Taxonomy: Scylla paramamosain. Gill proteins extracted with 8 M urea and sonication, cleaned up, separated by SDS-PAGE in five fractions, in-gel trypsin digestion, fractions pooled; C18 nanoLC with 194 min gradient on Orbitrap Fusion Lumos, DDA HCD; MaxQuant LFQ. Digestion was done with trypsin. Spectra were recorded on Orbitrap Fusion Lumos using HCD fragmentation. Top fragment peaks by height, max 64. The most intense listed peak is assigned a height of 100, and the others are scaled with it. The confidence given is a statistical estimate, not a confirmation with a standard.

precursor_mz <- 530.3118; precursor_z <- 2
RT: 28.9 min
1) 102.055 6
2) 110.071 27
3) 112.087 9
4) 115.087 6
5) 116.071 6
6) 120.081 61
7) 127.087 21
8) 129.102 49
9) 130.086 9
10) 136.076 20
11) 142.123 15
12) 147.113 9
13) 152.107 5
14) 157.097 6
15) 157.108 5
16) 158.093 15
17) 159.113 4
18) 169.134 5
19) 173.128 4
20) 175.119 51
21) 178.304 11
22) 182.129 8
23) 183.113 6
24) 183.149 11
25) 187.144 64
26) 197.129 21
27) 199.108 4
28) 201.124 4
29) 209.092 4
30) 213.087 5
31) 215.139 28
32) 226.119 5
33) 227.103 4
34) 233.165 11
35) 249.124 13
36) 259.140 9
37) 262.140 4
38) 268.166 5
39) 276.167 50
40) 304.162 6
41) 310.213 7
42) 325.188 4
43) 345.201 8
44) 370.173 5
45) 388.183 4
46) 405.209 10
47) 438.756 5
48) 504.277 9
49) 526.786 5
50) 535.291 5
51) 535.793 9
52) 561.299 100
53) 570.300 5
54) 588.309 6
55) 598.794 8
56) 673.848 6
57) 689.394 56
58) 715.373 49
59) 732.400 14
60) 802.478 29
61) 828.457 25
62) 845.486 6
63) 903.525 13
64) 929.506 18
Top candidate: ITIK(carb)GVETR
P(correct): 85%
Alternative assignments: something else (prob. 15%)
Molecular formula: C45H82N14O15; Calculated monoisotopic mass: 1058.6084 Da; Matched intensity: 55%; Bond coverage: 7 of 8; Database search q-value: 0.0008
Fragment ions:
175.119	y1
276.167	y2
405.209	y3
504.277	y4
561.299	y5
732.400	y6
845.486	y7
215.139	b2
157.108	y1-H2O
158.093	y1-NH3
259.140	y2-NH3
388.183	y3-NH3
715.373	y6-NH3
828.457	y7-NH3
929.506	y8-NH3
197.129	b2-H2O
310.213	b3-H2O
187.144	a2
129.102	internal GV-CO
157.097	internal GV
102.055	imm E
112.087	imm R-NH3